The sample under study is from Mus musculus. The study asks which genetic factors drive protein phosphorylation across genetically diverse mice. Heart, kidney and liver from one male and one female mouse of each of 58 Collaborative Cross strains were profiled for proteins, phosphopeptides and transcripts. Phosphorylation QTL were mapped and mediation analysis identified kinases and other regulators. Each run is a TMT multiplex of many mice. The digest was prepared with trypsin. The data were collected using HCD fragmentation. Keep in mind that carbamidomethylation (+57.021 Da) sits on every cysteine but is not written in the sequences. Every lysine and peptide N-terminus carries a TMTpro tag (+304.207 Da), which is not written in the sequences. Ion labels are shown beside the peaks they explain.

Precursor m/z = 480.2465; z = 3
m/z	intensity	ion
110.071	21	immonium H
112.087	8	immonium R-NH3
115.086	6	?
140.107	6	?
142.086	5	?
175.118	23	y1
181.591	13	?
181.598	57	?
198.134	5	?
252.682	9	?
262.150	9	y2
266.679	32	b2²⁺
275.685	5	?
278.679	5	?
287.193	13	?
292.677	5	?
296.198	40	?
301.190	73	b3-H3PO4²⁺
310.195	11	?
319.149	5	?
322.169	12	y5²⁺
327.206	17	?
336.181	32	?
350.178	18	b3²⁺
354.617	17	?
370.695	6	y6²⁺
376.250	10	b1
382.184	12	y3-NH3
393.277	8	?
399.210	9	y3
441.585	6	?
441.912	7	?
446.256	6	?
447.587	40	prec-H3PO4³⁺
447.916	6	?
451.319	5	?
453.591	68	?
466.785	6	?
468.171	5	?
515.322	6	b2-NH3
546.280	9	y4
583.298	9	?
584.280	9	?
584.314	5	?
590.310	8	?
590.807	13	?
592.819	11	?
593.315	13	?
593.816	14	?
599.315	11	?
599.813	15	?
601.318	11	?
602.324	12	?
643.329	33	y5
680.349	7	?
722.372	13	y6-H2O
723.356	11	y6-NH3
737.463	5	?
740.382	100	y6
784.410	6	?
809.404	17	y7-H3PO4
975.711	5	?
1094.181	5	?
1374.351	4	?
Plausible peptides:
1. ARS[+79.9663]PPFHSR: 99%
Mods: phosphorylation on S3 | Protein's organism: Mus musculus | Stretches of unproven order: none